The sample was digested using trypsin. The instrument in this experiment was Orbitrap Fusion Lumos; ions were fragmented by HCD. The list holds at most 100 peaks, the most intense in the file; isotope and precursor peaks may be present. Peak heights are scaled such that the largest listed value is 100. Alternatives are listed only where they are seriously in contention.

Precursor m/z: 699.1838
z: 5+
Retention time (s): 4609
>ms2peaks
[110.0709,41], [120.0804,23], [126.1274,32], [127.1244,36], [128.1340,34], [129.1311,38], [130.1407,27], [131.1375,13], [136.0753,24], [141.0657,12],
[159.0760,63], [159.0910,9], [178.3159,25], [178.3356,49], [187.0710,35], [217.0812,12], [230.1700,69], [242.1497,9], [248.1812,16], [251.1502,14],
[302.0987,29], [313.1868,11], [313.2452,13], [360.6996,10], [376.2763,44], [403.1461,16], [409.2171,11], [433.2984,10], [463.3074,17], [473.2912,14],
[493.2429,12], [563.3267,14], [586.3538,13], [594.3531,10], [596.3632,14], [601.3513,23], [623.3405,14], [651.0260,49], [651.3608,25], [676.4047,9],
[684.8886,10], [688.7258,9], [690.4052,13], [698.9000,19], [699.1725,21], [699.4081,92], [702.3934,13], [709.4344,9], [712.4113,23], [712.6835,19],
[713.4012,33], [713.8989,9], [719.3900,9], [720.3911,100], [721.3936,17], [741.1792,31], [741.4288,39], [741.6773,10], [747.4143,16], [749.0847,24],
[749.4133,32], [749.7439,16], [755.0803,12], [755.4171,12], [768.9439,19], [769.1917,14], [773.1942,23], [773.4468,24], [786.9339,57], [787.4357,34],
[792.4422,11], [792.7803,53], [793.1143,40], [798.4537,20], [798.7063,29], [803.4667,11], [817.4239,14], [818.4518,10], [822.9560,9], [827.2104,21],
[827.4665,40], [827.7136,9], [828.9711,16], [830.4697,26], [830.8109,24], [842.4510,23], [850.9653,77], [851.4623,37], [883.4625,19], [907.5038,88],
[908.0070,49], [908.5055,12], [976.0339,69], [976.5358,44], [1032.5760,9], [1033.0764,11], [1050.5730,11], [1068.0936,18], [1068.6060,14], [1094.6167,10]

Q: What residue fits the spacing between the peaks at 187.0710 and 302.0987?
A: gap=115.0277; residue=aspartate (D); residue mass=115.0269

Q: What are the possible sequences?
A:
- DADTQDK(tmt)ILQALHLQFGK(tmt)QYPC(cam)SK(tmt): 0.99

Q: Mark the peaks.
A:
376.28 y1 +K(tmt)
463.31 y2 +S
623.34 y3 +C(cam)
720.39 y4 +P
360.70 y4^2
883.46 y5 +Y
684.89 y7^2 +K(tmt)Q
713.40 y8^2 +G
786.93 y9^2 +F
850.97 y10^2 +Q
907.50 y11^2 +L
976.03 y12^2 +H
651.03 y12^3
1032.58 y13^2 +L
688.73 y13^3
1068.09 y14^2 +A
755.08 y15^3 +Q
792.78 y16^3 +L
830.47 y17^3 +I
187.07 b2 +DA
302.10 b3 +D
403.15 b4 +T
842.45 y10-NH3^2
493.24 b7-H2O^2
159.08 a2
217.08 DT internal
242.15 LQ internal
251.15 LH internal
313.19 LQA internal
473.29 DK(tmt) internal
601.35 QDK(tmt) internal
110.07 immonium H
120.08 immonium F
136.08 immonium Y
230.17 tag ion
126.13 reporter ion
127.12 reporter ion
128.13 reporter ion
129.13 reporter ion
130.14 reporter ion
131.14 reporter ion
651.36 y12^3+i
713.90 y8^2+i
721.39 y4+i
755.42 y15^3+i
787.44 y9^2+i
793.11 y16^3+i
830.81 y17^3+i
851.46 y10^2+i
908.01 y11^2+i
908.51 y11^2+2i
976.54 y12^2+i
1033.08 y13^2+i

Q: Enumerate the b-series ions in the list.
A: b2, b3 and b4.

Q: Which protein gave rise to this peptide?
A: Bifunctional UDP-N-acetylglucosamine 2-epimerase/N-acetylmannosamine kinase (GNE, Q9Y223), residues 336 to 359.